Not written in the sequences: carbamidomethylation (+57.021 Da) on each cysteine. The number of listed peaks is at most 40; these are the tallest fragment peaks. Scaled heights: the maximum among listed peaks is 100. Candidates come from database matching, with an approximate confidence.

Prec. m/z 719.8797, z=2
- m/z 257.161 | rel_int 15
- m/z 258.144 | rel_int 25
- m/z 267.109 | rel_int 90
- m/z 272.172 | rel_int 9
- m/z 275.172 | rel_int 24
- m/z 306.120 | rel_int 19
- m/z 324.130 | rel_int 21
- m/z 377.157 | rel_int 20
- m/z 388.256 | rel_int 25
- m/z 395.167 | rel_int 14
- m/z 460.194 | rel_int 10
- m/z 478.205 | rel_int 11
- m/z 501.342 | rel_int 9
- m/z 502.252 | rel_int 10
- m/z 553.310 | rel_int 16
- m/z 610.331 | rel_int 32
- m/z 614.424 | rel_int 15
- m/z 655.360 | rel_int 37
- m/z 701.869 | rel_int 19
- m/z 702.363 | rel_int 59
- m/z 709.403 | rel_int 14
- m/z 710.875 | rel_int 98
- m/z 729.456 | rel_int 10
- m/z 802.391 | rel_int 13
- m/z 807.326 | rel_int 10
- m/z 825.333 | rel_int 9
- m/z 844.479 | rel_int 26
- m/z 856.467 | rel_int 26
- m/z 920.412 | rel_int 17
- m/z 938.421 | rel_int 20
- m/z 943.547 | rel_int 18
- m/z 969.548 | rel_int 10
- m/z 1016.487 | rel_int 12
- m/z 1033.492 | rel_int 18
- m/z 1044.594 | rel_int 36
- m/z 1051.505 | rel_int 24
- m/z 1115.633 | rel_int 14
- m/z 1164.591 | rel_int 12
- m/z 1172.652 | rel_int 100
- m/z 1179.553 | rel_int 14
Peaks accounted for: y11 1172.652, precursor-18(2+) 710.875, b2 267.109, y12(2+) 655.360, y9 1044.594, y7 844.479, y3 388.256, y2-17 258.144, y2 275.172, b10 1051.505, b3 324.130, b9 938.421, b4-18 377.157, b3-18 306.120, b10-18 1033.492, y8 943.547, b9-18 920.412, y5 614.424, y2-18 257.161, y10 1115.633, b4 395.167, b11 1164.591, b5-18 478.205, y6 729.456, b8-18 807.326, y4 501.342, b8 825.333
Best hit: EHGATVDDLLLQK
Conf.: 0.99
Other contenders: none close
Modifications: none
Chemical formula: C62H103N17O22
Theoretical neutral mass: 1437.7464 Da
Intensity explained: 75%
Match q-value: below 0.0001
Protein match: Adventurous-gliding motility protein Z (aglZ, Q1D823)
Protein's organism: Myxococcus xanthus
Residues the ladder does not order: Q12-K13

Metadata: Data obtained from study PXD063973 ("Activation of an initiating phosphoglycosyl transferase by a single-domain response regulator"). Organism: Myxococcus xanthus DK 1622. Proteins were cut into peptides with trypsin. The fragmentation method was HCD, and the measurements were made on Orbitrap Exploris 480.